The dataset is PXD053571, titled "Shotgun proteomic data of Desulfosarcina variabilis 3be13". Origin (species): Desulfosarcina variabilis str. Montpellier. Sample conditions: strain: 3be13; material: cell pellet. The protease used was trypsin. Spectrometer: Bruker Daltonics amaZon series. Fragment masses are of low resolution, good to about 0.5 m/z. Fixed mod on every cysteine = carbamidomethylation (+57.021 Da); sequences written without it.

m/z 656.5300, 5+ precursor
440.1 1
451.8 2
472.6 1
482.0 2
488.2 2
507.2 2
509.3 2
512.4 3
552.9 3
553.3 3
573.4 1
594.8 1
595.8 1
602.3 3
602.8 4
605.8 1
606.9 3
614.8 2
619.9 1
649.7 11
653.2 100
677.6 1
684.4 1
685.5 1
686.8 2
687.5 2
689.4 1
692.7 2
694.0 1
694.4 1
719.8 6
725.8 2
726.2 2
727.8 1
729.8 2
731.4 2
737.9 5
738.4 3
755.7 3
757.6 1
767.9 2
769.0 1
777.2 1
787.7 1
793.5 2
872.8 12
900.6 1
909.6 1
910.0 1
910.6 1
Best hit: AKHATPLLDQLESGPWPSFVSDLKQEAASR
P(correct): 90%
Modified residues: none
Error: -18.1 ppm
Explained intensity: 57%
Measured neutral mass: 3277.614 Da
Order taken from the database: A1-W16, P17-F19, S21-D22, L23-R30
Peak assignments: 653.2 (precursor-18(5+)) | 872.8 (b16(2+)) | 602.3 (y11(2+)) | 552.9 (y10(2+)) | 451.8 (y8(2+)) | 767.9 (y14(2+))